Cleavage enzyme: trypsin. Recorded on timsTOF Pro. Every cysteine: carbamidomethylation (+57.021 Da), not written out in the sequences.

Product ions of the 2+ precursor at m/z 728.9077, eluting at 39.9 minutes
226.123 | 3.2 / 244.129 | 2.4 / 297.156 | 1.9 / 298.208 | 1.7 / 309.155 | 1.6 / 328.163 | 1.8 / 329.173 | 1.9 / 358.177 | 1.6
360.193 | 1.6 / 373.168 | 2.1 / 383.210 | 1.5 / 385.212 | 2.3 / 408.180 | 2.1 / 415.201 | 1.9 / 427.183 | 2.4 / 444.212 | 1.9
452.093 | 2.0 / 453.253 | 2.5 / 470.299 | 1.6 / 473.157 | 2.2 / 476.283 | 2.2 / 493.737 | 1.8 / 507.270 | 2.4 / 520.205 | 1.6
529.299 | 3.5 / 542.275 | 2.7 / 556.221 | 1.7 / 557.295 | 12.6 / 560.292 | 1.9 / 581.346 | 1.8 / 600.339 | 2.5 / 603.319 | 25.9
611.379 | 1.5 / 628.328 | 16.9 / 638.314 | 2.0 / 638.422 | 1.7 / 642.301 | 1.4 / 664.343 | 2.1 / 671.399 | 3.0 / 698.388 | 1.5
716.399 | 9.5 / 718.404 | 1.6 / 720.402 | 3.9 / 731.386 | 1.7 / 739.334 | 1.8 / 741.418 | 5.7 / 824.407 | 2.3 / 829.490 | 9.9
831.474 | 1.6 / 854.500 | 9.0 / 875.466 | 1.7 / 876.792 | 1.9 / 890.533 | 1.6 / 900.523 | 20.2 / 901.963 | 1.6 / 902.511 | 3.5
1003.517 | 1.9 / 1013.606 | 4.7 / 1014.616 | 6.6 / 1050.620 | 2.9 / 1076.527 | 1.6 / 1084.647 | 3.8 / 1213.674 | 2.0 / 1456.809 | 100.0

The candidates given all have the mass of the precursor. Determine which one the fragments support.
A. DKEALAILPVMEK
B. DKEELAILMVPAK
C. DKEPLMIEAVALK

Candidate A. The number of matched b and y ions is 17 for A, 5 for B and 5 for C.

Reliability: 99%
Peak annotations: y5 603.32, y6 716.40, y7 829.49, y8 900.52, y9 1013.61, y10 1084.65, y11 1213.67, y12^2 671.40, b2 244.13, b3 373.17, b4 444.21, b5 557.30, b6 628.33, b7 741.42, b8 854.50, b9^2 476.28, b10 1050.62, y6-18 698.39, b4-17 427.18, a5 529.30, a6 600.34, p-17^2 720.40, p 1456.81